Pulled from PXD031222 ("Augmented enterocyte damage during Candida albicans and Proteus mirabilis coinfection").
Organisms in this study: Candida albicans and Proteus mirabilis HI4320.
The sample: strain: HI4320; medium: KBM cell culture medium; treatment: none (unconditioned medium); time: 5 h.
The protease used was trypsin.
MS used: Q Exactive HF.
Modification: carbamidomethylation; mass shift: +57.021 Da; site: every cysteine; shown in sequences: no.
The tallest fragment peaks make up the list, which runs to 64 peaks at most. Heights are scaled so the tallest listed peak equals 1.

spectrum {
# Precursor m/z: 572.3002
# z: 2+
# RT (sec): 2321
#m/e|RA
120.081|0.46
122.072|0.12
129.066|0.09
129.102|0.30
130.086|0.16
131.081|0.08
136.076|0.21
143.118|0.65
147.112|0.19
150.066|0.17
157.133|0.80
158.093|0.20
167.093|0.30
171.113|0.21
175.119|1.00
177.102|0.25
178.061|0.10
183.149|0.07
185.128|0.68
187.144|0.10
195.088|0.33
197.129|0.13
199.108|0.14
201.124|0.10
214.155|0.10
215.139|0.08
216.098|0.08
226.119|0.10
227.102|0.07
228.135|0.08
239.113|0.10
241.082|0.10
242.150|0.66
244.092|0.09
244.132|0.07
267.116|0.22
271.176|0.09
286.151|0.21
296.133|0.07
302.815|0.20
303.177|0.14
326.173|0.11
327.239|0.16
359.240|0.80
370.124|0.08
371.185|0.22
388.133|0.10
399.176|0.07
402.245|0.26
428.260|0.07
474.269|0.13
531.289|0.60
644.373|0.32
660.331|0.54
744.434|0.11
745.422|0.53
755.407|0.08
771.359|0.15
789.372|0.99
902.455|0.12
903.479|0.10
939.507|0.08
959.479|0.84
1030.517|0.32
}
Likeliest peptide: GFGHTLGN[+0.9840]ALR
Reliability: highly likely, 95%
Chemical formula: C50H78N16O15; Mass error: +2.3 ppm; Intensity explained: 31%; Backbone bonds with an ion: 7 of 10; Protein match: DNA-directed RNA polymerase subunit alpha (rpoA, B4F1K9); Protein positions: 34-44
Annotation: 175.119 is y1+ | 359.240 is y3+ | 474.269 is y4+ | 531.289 is y5+ | 644.373 is y6+ | 745.422 is y7+ | 939.507 is y9+ | 399.176 is b4+ | 158.093 is y1-NH3+ | 271.176 is y2-NH3+ | 177.102 is a2+ | 371.185 is a4+ | 244.092 is internal-GN[+0.9840]A | 296.133 is internal-GHT | 120.081 is F immonium
Likely interfering peptide: LAGIEEEVQR/2 at m/z 572.30, with 185.128 is b2+ | 242.150 is b3+ | 303.177 is y2+ | 402.245 is y3+ | 660.331 is y5+ | 789.372 is y6+ | 902.455 is y7+ | 959.479 is y8+ | 1030.517 is y9+